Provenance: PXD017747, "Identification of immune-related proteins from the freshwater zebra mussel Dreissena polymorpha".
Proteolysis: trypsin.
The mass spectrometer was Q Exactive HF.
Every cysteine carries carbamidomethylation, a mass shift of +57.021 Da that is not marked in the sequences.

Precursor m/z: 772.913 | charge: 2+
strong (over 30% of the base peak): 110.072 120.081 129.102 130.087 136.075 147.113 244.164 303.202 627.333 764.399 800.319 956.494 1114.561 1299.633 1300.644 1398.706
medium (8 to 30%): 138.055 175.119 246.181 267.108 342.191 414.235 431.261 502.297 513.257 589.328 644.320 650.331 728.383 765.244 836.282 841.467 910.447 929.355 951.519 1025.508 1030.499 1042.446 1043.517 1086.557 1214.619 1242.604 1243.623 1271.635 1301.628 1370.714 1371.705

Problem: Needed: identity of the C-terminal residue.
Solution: Lysine [K].

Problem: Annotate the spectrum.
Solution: 129.102 (y1-H2O), 130.087 (y1-NH3), 147.113 (y1), 246.181 (y2), 303.202 (y3), 342.191 (b3), 414.235 (y4-NH3), 431.261 (y4), 502.297 (y5), 513.257 (b9-H2O²⁺), 589.328 (y6), 627.333 (b5), 650.331 (b12²⁺), 728.383 (b6), 764.399 (p-NH3²⁺), 841.467 (b7), 956.494 (b8), 1025.508 (b9-H2O), 1043.517 (b9), 1114.561 (b10), 1214.619 (a11), 1242.604 (b11), 1299.633 (b12), 1300.644 (b12 13C), 1370.714 (y13-H2O), 1371.705 (y13-NH3), 1398.706 (b13)

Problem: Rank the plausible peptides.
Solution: RGQWVTLDSAQGVK (prob. 99%)

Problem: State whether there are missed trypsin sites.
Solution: 1; cleavage was missed after R1.

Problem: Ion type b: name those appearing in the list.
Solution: b3, b5, b6, b7, b8, b9, b10, b11, b12 and b13.

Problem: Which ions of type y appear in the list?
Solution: y1, y2, y3, y4, y5 and y6.